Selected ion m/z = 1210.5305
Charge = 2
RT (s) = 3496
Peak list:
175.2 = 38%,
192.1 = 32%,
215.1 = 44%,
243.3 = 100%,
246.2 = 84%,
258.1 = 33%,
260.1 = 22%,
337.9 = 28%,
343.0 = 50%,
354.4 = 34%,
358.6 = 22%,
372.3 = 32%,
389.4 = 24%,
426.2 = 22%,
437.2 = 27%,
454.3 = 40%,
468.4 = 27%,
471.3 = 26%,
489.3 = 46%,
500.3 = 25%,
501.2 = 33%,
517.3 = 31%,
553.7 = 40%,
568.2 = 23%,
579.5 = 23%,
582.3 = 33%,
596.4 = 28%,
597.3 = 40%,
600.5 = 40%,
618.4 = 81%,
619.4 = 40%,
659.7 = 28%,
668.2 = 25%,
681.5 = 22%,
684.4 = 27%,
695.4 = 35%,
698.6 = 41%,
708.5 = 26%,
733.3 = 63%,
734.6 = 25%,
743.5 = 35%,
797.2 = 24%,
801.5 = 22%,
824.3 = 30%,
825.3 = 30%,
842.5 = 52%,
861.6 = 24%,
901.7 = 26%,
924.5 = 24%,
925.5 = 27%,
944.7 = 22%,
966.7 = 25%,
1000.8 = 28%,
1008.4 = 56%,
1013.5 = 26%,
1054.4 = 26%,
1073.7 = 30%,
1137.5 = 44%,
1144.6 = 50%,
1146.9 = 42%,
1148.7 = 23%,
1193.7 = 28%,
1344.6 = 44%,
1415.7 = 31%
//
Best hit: LEEQNEVVAEAAEM[Oxidation]QDENEAR, almost certain, 99%
Chemical formula: C96H154N28O43S; Calculated monoisotopic mass: 2419.0445 Da; Share of listed intensity explained: 40%; Cleavages seen: 13 of 20; Measured neutral mass: 2419.046 Da; Order not shown by the fragments: L1-E2, N5-E6, V8-A12, N18-E19
Peak identities: 175.2 = y(1), 246.2 = y(2), 489.3 = y(4), 618.4 = y(5), 733.3 = y(6), 861.6 = y(7), 1008.4 = y(8), 1137.5 = y(9), 243.3 = b(2), 372.3 = b(3), 500.3 = b(4), 743.5 = b(6), 842.5 = b(7), 471.3 = y(4)-H2O, 596.4 = b(5)-H2O, 597.3 = b(5)-NH3, 924.5 = b(8)-NH3, 215.1 = a(2), 619.4 = y(5) 13C

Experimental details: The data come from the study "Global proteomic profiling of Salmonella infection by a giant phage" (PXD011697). The sample is from Salmonella phage SPN3US. Sample details: material: cells; medium: M9CA medium with glucose. Proteins were cut into peptides with trypsin. The measurements were made on Orbitrap Fusion Lumos. Low-resolution MS/MS; allow 0.5 m/z on fragment masses.